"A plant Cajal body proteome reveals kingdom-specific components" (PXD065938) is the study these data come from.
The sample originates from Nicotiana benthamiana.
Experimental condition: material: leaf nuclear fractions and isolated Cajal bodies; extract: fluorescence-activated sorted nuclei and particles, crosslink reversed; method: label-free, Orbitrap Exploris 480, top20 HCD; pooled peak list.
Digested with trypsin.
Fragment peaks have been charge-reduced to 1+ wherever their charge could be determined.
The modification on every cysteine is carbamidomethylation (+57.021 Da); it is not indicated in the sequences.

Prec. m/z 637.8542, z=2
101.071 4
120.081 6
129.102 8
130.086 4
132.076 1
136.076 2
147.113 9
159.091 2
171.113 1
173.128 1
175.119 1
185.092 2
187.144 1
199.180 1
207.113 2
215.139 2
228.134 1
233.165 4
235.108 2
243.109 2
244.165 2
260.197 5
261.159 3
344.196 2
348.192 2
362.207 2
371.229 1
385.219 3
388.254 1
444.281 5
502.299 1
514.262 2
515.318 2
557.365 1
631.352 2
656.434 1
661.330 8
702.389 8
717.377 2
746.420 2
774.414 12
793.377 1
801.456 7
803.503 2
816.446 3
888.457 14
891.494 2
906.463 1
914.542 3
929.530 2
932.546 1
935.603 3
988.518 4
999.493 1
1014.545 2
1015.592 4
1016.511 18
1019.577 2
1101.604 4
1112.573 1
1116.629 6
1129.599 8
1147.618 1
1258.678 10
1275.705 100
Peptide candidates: {"ASPSEFVIPLSK": "fairly confident"}
PTMs: none; Chemical formula: C59H95N13O18; Theoretical neutral mass: 1273.6918 Da; Precursor error: +1.6 ppm; Cleavages seen: 8 of 11; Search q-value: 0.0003; Observed mass: 1273.694 Da
Peaks accounted for:
y1: 147.113
y1-H2O: 129.102
imm. F: 120.081
y10: 1116.629
y4: 444.281
y1-NH3: 130.086
y8-H2O: 914.542
y9: 1019.577
y7: 803.503
y8: 932.546
a3: 228.134
y5: 557.365
y6: 656.434